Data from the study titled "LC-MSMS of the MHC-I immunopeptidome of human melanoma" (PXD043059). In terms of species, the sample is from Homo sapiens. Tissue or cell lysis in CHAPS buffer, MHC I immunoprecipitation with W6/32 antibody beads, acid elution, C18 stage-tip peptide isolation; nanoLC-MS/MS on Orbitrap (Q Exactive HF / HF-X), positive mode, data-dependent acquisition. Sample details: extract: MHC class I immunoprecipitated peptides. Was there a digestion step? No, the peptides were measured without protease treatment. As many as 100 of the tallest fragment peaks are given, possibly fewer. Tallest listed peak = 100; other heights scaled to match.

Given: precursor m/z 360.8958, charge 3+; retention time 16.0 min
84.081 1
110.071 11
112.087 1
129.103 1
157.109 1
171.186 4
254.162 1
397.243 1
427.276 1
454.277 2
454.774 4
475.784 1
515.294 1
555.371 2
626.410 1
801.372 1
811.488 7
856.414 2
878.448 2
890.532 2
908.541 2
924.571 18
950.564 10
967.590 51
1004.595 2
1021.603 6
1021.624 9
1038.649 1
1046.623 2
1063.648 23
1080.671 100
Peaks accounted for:
imm K-NH3: 84.081
imm R-NH3: 112.087
b2+: 254.162
b7++: 397.243
y3-NH3+: 427.276
y8-NH3++: 454.277
y4-NH3+: 555.371
y5-NH3+: 626.410
y8+: 924.571
prec+: 1080.671
Candidates:
  RPSPAKRRL (probable, 90%)
Modified residues: none; Formula: C46H85N19O11; Calculated mass: 1079.6676 Da; Explained intensity: 48%; Bonds covered: 3 of 8; From protein: Telomeric repeat-binding factor 2-interacting protein 1 (TERF2IP, Q9NYB0); Taxon: Homo sapiens; Neutral mass: 1079.666 Da; Stretches of unproven order: S3-R7, R8-L9